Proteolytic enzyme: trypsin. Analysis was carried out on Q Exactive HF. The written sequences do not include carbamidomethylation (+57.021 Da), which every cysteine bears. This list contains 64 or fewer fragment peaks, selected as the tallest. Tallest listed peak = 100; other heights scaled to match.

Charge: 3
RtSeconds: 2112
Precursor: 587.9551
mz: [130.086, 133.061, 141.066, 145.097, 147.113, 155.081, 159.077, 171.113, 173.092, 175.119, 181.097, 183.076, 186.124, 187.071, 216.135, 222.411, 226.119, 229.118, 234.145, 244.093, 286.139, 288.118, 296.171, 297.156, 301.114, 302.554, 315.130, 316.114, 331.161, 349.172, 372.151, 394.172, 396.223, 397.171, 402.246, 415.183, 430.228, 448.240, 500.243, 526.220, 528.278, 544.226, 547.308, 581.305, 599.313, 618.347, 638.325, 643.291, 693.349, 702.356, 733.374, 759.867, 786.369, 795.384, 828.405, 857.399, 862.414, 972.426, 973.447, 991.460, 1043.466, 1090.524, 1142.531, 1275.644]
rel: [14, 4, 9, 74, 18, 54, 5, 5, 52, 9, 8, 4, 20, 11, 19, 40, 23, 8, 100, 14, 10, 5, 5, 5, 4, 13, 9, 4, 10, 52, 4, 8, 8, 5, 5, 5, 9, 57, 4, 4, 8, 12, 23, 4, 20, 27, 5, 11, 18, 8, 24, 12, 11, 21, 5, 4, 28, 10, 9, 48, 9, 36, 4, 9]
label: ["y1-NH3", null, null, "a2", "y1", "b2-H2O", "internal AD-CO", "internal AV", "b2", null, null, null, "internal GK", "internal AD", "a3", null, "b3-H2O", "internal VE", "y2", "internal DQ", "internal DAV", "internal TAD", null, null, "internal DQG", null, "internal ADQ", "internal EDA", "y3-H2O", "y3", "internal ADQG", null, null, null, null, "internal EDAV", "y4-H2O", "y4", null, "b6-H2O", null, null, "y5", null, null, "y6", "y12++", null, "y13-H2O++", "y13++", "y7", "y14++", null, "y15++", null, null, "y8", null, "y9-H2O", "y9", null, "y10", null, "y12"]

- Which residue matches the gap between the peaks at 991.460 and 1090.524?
  Difference 99.064, in line with valine (V) (residue mass 99.068).

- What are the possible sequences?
  - ATADQGKVEEDAVVDSK - confident

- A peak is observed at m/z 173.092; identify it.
  m/z 173.092 represents b2, namely the first 2 residues (AT), charge 1+.